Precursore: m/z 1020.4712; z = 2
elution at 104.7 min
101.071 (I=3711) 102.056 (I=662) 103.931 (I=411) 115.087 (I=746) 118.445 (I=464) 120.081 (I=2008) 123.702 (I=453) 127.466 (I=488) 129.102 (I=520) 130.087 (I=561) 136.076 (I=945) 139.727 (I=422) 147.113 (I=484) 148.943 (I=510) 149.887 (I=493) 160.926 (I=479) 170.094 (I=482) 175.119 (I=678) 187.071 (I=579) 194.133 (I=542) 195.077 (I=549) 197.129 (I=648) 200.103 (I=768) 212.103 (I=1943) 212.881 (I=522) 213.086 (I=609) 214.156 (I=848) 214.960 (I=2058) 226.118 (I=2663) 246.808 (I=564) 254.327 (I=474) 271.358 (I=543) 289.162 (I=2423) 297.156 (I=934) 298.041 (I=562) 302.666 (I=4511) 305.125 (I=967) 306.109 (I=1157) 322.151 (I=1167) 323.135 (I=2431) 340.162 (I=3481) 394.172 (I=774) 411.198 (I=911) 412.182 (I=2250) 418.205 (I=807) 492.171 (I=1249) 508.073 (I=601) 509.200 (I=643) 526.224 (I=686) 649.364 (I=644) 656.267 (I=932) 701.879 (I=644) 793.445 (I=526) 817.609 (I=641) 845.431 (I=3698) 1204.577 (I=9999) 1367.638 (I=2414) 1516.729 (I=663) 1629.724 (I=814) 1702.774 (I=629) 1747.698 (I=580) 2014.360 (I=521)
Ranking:
1) NPQADFYPFDWQIENR [confident]
Mods: none
Molecular formula: C94H126N24O28
Share of listed intensity explained: 64%
Observed mass: 2038.928 Da
Stretches of unproven order: N1-P2, P8-D10, W11-I13
Fragment annotation:
175.119  y1
289.162  y2
418.205  y3
845.431  y6
1204.577  y9
1367.638  y10
1629.724  y12
212.103  b2
340.162  b3
411.198  b4
526.224  b5
195.077  b2-NH3
322.151  b3-H2O
323.135  b3-NH3
394.172  b4-NH3
509.200  b5-NH3
656.267  b6-NH3
187.071  int. AD
200.103  int. QA
226.118  int. PQ
297.156  int. PQA
412.182  int. PQAD
101.071  imm Q
102.056  imm E
120.081  imm F
136.076  imm Y

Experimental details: Faecal microbial cells extracted in phosphate/Tween buffer, SDS lysis with bead beating, acetone/methanol precipitation, LysC/trypsin digestion, C18 StageTips; EASY-nLC 1200 with 20 cm C18 column, 113 min gradient, Q Exactive HF top-12 DDA with HCD. The sample: organism: mouse gut metagenome; material: faeces. Cleaved with trypsin. Which instrument and fragmentation? Q Exactive HF and HCD.